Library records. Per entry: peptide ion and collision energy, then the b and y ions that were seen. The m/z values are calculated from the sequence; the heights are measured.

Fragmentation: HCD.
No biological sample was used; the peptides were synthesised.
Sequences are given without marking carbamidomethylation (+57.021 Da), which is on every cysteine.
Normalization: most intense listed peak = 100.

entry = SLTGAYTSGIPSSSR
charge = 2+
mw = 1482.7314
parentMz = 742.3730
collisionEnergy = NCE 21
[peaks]
533.268(100) [y5] 891.453(40) [y9] 951.478(29) [b10] 642.315(27) [y13 2+] 790.405(26) [y8] 703.373(22) [y7]
430.230(17) [b5] 593.293(15) [b6] 1182.575(12) [y12] 201.123(12) [b2] 838.394(11) [b9] 563.280(8) [y11 2+]
175.119(7) [y1]
$$$$

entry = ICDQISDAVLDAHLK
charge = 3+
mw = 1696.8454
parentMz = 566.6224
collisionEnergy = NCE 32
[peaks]
696.404(100) [y6] 583.320(53) [y5] 517.208(51) [b4] 1068.568(34) [y10] 468.293(30) [y4] 795.472(29) [y7]
630.292(22) [b5] 832.351(21) [b7] 274.122(17) [b2] 981.536(17) [y9] 866.509(16) [y8] 397.256(15) [y3]
348.706(14) [y6 2+] 903.388(13) [b8] 1181.652(9) [y11] 792.888(8) [y14 2+] 260.197(8) [y2] 389.149(7) [b3]
147.113(6) [y1] 398.240(6) [y7 2+] 712.873(4) [y13 2+] 1002.456(3) [b9] 534.788(3) [y10 2+] 591.330(2) [y11 2+]
433.758(2) [y8 2+] 655.359(2) [y12 2+] 717.324(2) [b6] 234.650(2) [y4 2+] 292.164(1) [y5 2+] 491.272(1) [y9 2+]
1309.711(1) [y12]
$$$$

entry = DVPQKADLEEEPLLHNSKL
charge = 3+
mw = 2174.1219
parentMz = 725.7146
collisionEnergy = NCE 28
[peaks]
461.272(100) [y4] 461.279(100) [y8 2+] 981.021(80) [y17 2+] 921.552(79) [y8] 598.331(37) [y5] 215.103(28) [b2]
711.415(28) [y6] 868.465(24) [y15 2+] 804.417(11) [y14 2+] 824.499(9) [y7] 754.373(8) [b7] 260.197(7) [y2]
1254.585(7) [b11] 299.669(7) [y5 2+] 932.494(7) [y16 2+] 1050.594(7) [y9] 590.322(6) [y10 2+] 1179.637(6) [y10]
132.102(6) [y1] 356.211(6) [y6 2+] 347.229(6) [y3] 525.801(5) [y9 2+] 1125.542(5) [b10] 639.346(4) [b6]
867.457(4) [b8] 768.899(3) [y13 2+] 996.500(3) [b9] 563.275(2) [b10 2+] 1308.679(2) [y11] 676.322(2) [b12 2+]
498.753(2) [b9 2+] 857.936(2) [b15 2+] 312.155(2) [b3] 568.309(1) [b5]
$$$$

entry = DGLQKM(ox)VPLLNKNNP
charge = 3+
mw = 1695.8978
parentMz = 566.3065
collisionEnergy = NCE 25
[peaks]
455.261(100) [y8 2+] 788.397(99) [b7] 699.378(74) [y6] 443.229(64) [b8 2+] 586.294(60) [y5] 791.424(59) [b14 2+]
909.515(58) [y8] 689.329(55) [b6] 116.071(52) [y1] 345.168(40) [b6 2+] 394.702(33) [b7 2+] 499.771(25) [b9 2+]
998.534(23) [b9] 542.293(19) [b5] 734.403(16) [b13 2+] 812.462(16) [y7] 706.390(15) [y12 2+] 286.140(13) [b3]
472.251(10) [y4] 350.193(9) [y6 2+] 556.313(9) [b10 2+] 642.361(8) [y11 2+] 414.198(8) [b4] 230.114(5) [y2]
504.795(3) [y9 2+] 344.156(3) [y3] 173.056(2) [b2] 1111.618(2) [b10] 677.382(2) [b12 2+] 762.932(2) [y13 2+]
406.735(2) [y7 2+] 613.334(2) [b11 2+]
$$$$

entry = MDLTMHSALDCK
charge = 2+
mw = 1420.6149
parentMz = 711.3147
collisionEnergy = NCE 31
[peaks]
307.143(100) [y2] 693.324(69) [y6] 830.383(68) [y7] 247.075(42) [b2] 147.113(39) [y1] 1062.471(32) [y9]
1115.486(30) [b10] 588.281(30) [y10 2+] 422.170(27) [y3] 606.292(15) [y5] 961.423(14) [y8] 360.159(12) [b3]
729.306(12) [b6] 531.739(12) [y9 2+] 481.215(11) [y8 2+] 816.338(10) [b7] 461.206(8) [b4]
$$$$

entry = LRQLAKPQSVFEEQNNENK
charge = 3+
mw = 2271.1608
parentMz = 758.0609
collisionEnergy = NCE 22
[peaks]
710.467(100) [b6] 1151.496(99) [y9] 561.343(95) [b10 2+] 781.858(82) [y13 2+] 1006.513(66) [b17 2+] 261.156(59) [y2]
746.343(58) [y6] 582.372(57) [b5] 763.920(56) [b13 2+] 634.877(50) [b11 2+] 699.399(49) [b12 2+] 1004.428(49) [y8]
875.385(40) [y7] 827.949(39) [b14 2+] 884.971(35) [b15 2+] 1063.535(25) [b18 2+] 511.809(24) [b9 2+] 147.113(21) [y1]
404.264(20) [b7 2+] 1337.597(19) [y11] 941.992(19) [b16 2+] 270.192(17) [b2] 618.284(15) [y5] 511.335(14) [b4]
1001.995(13) [y17 2+] 390.198(10) [y3] 468.293(10) [b8 2+] 845.905(9) [y14 2+]
$$$$

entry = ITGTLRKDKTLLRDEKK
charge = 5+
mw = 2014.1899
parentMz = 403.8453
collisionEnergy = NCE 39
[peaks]
147.113(100) [y1] 275.208(27) [y2] 215.139(20) [b2] 614.375(18) [b11 2+] 404.250(14) [y3] 788.462(13) [y6]
372.224(11) [b10 3+] 1002.594(11) [y8] 670.917(10) [b12 2+] 901.547(10) [y7] 451.277(10) [y7 2+] 601.027(7) [y15 3+]
501.801(7) [y8 2+] 675.378(6) [y5] 507.309(6) [b9 2+] 548.337(5) [y13 3+] 565.848(4) [y9 2+] 519.277(4) [y4]
394.735(4) [y6 2+] 582.019(3) [y14 3+] 557.833(3) [b10 2+] 765.460(3) [y12 2+] 443.261(2) [b8 2+] 806.481(2) [b14 2+]
1245.716(2) [y10]
$$$$

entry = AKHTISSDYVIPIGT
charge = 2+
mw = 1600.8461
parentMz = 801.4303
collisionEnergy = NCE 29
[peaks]
387.224(100) [y4] 1215.637(61) [b11] 1102.553(30) [b10] 551.780(11) [b10 2+] 1003.484(9) [b9] 656.848(8) [b12 2+]
500.308(7) [y5] 608.322(7) [b11 2+] 551.330(6) [b5] 502.246(6) [b9 2+] 840.421(5) [b8] 290.171(4) [y3]
438.246(2) [b4] 638.362(2) [b6] 177.087(2) [y2] 741.901(1) [b14 2+] 337.198(1) [b3] 725.394(1) [b7]
200.139(1) [b2] 713.390(1) [b13 2+] 1425.774(1) [b13] 120.066(1) [y1] 420.714(1) [b8 2+] 1312.690(1) [b12]
$$$$

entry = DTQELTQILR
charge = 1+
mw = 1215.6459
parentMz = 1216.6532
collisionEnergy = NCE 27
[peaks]
1101.626(100) [y9] 743.477(21) [y6] 929.457(15) [b8] 175.119(15) [y1] 587.267(10) [b5] 474.183(8) [b4]
816.373(8) [b7] 688.315(8) [b6] 1042.542(4) [b9] 630.393(3) [y5] 529.346(3) [y4] 1000.579(2) [y8]
401.287(2) [y3] 288.203(2) [y2] 872.520(2) [y7] 345.140(1) [b3]
$$$$

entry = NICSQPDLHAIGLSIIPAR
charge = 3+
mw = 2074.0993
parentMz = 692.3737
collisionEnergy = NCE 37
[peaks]
826.515(100) [y8] 1010.636(80) [y10] 939.599(54) [y9] 175.119(52) [y1] 343.209(51) [y3] 228.134(39) [b2]
656.409(34) [y6] 1147.695(31) [y11] 736.933(28) [y14 2+] 1472.858(23) [y14] 924.493(23) [y17 2+] 456.293(22) [y4]
574.351(18) [y11 2+] 569.377(14) [y5] 769.493(11) [y7] 1260.779(11) [y12] 388.165(10) [b3]
$$$$